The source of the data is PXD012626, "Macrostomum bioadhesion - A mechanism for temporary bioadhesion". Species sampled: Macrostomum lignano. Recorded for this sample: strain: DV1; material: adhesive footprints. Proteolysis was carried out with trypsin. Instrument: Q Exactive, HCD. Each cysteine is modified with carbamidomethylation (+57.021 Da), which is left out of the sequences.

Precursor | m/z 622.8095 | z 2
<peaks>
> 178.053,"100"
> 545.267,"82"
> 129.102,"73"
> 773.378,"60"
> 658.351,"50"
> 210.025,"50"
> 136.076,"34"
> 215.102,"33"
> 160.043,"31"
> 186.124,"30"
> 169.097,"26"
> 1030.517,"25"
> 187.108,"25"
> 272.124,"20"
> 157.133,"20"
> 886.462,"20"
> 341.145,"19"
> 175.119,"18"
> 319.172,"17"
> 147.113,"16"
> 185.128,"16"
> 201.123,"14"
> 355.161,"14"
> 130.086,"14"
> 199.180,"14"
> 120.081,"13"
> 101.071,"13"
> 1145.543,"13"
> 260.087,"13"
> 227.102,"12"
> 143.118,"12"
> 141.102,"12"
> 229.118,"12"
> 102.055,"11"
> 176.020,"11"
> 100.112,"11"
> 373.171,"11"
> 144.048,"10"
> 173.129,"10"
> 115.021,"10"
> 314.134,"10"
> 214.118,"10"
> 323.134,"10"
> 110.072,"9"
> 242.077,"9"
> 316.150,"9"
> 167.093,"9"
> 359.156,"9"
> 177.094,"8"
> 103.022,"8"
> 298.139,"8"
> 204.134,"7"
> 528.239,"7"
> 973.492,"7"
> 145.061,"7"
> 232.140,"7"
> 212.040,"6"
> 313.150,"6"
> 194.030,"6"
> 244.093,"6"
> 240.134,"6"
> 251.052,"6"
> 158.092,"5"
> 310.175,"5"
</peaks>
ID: VDGSIDLPESGR
Probability correct: 0.99
Modified residues: none; Chemical formula: C51H85N15O21; Monoisotopic mass: 1243.6044 Da; Mass error: +0.0 ppm; Bond coverage: 10 of 11; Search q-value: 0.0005; Source protein: VWFD domain-containing protein (BOX15_Mlig024341g1, A0A267EY67); Position in protein: 998-1009; Protein's organism: Macrostomum lignano; Neutral mass: 1243.604 Da
Peak annotations:
102.055  Imm-E
158.092  y1-NH3
175.119  y1
187.108  a2
215.102  b2
232.140  y2
242.077  int DGS-H2O
260.087  int DGS
272.124  b3
298.139  int SID-H2O
314.134  int PES
316.150  int SID
319.172  y3
341.145  b4-H2O
359.156  b4
373.171  int DGSI
528.239  y5-NH3
545.267  y5
658.351  y6
773.378  y7
886.462  y8
973.492  y9
1030.517  y10
1145.543  y11